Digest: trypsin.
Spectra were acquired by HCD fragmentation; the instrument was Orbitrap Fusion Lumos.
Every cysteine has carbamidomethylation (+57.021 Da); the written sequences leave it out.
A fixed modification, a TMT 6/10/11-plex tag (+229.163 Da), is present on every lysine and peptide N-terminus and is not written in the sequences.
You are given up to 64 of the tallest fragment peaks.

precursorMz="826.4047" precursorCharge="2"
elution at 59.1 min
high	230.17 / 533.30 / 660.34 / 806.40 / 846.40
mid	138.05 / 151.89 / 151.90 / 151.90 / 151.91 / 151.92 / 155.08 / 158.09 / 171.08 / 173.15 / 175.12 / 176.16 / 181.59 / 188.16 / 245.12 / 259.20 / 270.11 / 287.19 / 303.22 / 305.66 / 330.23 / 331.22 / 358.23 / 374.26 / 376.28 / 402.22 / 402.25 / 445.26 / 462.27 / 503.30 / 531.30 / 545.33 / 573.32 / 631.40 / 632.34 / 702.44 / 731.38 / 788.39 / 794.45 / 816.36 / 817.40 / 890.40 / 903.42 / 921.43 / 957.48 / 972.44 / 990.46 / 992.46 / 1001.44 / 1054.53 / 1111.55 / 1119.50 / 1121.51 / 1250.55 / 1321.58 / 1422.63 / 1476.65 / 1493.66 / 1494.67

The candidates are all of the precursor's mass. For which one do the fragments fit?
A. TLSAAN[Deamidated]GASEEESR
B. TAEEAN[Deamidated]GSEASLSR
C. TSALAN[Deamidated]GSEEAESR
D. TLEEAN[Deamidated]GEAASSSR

(B)
Compare the matched b and y ions: 3 for A, 18 for B, 3 for C and 3 for D.

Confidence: 0.99
Labelled peaks:
m/z 158.09: y1-NH3
m/z 175.12: y1
m/z 230.17: tag ion
m/z 245.12: y2-NH3
m/z 303.22: a1
m/z 331.22: b1
m/z 374.26: a2
m/z 402.25: b2
m/z 462.27: y4
m/z 503.30: a3
m/z 531.30: b3
m/z 533.30: y5
m/z 632.34: a4
m/z 660.34: b4
m/z 731.38: b5
m/z 788.39: y8-H2O
m/z 806.40: y8
m/z 817.40: p-H2O++
m/z 846.40: b6
m/z 903.42: b7
m/z 921.43: y9
m/z 972.44: b8-H2O
m/z 990.46: b8
m/z 992.46: y10
m/z 1119.50: b9
m/z 1121.51: y11
m/z 1250.55: y12
m/z 1321.58: y13